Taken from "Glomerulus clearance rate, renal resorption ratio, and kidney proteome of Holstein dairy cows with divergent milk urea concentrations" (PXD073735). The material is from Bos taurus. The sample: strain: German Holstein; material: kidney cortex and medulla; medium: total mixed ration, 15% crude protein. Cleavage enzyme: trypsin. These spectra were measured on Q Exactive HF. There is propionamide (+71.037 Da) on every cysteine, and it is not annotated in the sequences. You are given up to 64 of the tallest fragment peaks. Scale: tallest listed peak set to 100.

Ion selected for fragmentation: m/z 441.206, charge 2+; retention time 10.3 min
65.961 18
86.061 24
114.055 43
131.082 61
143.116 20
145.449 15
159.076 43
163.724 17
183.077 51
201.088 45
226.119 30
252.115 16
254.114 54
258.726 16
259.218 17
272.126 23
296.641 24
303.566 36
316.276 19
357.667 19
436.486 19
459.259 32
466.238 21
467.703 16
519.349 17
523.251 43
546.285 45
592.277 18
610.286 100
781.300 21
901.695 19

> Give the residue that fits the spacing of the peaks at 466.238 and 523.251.
Subtraction gives 57.013, which matches the residue mass of glycine (G) (57.021).

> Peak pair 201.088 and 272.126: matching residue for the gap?
Here the gap is 71.038, a match for alanine (A) with its residue mass of 71.037.

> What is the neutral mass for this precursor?
A neutral mass of 880.397 Da follows from (m/z − 1.00728) × 2.

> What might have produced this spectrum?
[Acetyl]-ASASGTM[Oxidation]AK, firm, 99%

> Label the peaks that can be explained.
a1 at 86.061, b1 at 114.055, int. SA-28 at 131.082, int. SA at 159.076, b2-18 at 183.077, b2 at 201.088, b3-18 at 254.114, b3 at 272.126, y6-18^2 at 296.641, y5-64 at 459.259, y4 at 466.238, y5 at 523.251, y6-18 at 592.277, y6 at 610.286